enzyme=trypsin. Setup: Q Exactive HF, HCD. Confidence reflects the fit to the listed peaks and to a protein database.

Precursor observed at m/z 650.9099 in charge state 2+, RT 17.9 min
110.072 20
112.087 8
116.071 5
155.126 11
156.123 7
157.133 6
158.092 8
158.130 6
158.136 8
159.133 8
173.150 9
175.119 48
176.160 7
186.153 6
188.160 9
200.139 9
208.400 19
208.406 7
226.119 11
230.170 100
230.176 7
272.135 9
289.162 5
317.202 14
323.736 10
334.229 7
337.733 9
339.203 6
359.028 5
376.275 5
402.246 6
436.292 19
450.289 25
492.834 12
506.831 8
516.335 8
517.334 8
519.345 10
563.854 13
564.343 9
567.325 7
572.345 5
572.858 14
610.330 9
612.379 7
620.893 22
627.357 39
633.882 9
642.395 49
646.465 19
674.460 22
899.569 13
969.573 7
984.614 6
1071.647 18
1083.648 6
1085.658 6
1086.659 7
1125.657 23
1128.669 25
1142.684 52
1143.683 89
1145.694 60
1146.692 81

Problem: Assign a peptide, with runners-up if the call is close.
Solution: (+229.16)-SK(+229.16)PQLNR
P(correct): 0.95

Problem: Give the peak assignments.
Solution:
230.170	cleaved tag
642.395	precursor-NH3²⁺
175.119	y1
627.357	y5
450.289	b4²⁺
674.460	b2
646.465	a2
317.202	b1
563.854	b6²⁺
899.569	b4
272.135	y2-NH3
610.330	y5-NH3
506.831	b5²⁺
112.087	R-NH3 immonium
158.092	y1-NH3
984.614	y6
339.203	int(PQL)
402.246	y3
289.162	y2

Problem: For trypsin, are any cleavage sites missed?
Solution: The peptide contains none.

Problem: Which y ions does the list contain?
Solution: y1, y2, y3, y5 and y6.